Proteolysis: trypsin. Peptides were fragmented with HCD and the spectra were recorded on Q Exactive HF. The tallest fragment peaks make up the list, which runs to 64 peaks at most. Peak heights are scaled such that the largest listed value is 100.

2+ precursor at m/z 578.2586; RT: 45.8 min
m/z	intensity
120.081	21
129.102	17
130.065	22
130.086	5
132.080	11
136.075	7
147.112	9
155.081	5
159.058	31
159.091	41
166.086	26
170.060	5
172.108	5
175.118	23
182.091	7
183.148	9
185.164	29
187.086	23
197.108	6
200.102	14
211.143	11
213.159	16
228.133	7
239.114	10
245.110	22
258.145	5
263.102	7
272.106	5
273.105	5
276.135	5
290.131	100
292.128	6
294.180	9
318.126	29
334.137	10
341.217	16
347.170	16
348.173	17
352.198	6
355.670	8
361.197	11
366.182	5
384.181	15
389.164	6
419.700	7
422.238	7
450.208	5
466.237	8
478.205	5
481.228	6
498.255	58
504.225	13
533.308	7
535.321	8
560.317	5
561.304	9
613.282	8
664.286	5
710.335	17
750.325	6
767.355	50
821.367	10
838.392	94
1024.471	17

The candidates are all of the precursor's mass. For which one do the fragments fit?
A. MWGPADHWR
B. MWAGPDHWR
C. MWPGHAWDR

Candidate B.

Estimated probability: 0.99
Fragment ions:
- a2, 290.131
- y7, 838.392
- y3, 498.255
- y6, 767.355
- W immonium, 159.091
- b2, 318.126
- y1, 175.118
- y5, 710.335
- y8, 1024.471
- y6²⁺, 384.181
- y8-NH3²⁺, 504.225
- y2, 361.197
- y7-NH3, 821.367
- y4, 613.282
- y5²⁺, 355.670
- y7²⁺, 419.700
- y3-NH3, 481.228
- y6-NH3, 750.325
- b3, 389.164
- internal GP, 155.081